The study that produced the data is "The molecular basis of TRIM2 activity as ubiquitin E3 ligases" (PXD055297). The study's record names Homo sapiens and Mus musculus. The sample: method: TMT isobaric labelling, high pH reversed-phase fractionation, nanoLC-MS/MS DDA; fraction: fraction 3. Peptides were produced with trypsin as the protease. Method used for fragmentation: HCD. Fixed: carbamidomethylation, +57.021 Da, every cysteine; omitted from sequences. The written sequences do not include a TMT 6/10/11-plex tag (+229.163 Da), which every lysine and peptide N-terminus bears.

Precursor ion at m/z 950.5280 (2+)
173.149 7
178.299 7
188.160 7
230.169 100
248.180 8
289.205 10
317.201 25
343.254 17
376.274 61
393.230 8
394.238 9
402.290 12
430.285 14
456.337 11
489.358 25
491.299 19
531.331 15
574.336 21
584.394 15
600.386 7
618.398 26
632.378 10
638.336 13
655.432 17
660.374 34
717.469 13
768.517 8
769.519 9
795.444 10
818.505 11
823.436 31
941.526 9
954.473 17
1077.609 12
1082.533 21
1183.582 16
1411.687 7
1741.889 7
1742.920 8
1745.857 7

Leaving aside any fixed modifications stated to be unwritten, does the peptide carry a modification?
Nope.

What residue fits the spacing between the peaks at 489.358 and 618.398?
Measured gap 129.040 versus residue mass 129.043: a match to glutamate (E).

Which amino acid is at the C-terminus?
K = lysine.

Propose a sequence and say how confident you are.
SLTEYMQTVELK - very strong, 99%

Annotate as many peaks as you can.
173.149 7 unknown
178.299 7 unknown
188.160 7 unknown
230.169 100 tag ion
248.180 8 unknown
289.205 10 a1
317.201 25 b1
343.254 17 unknown
376.274 61 y1
393.230 8 unknown
394.238 9 unknown
402.290 12 a2
430.285 14 b2
456.337 11 unknown
489.358 25 y2
491.299 19 unknown
531.331 15 b3
574.336 21 unknown
584.394 15 unknown
600.386 7 y3-H2O
618.398 26 y3
632.378 10 a4
638.336 13 unknown
655.432 17 unknown
660.374 34 b4
717.469 13 y4
768.517 8 unknown
769.519 9 unknown
795.444 10 a5
818.505 11 unknown
823.436 31 b5
941.526 9 p-H2O²⁺
954.473 17 b6
1077.609 12 y7
1082.533 21 b7
1183.582 16 b8
1411.687 7 b10
1741.889 7 unknown
1742.920 8 unknown
1745.857 7 unknown

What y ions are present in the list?
y1, y2, y3, y4 and y7.